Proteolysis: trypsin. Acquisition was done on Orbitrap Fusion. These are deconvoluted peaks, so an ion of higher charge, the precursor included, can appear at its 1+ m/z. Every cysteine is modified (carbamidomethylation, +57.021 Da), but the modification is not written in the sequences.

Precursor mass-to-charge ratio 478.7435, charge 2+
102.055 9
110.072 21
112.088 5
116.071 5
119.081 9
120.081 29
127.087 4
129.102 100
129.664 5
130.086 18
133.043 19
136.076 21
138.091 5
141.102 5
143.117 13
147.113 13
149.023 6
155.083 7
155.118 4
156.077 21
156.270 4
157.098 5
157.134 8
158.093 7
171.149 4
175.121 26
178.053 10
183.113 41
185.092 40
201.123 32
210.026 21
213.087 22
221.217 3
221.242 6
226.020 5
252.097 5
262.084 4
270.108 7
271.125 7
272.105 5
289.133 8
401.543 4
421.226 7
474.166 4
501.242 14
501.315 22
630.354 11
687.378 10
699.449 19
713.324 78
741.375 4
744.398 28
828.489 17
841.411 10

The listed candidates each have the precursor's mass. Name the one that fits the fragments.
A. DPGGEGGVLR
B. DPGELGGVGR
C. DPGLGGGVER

Candidate A, DPGGEGGVLR. b and y ions that find a matching peak: 8 for A, 6 for B and 6 for C.

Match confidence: 99%
Interpreted peaks: 175.121 y1, 501.315 y5, 630.354 y6, 687.378 y7, 744.398 y8, 421.226 y9^2, 213.087 b2, 270.108 b3, 158.093 y1-17, 252.097 b3-18, 185.092 a2, 102.055 immonium E, 112.088 immonium R-17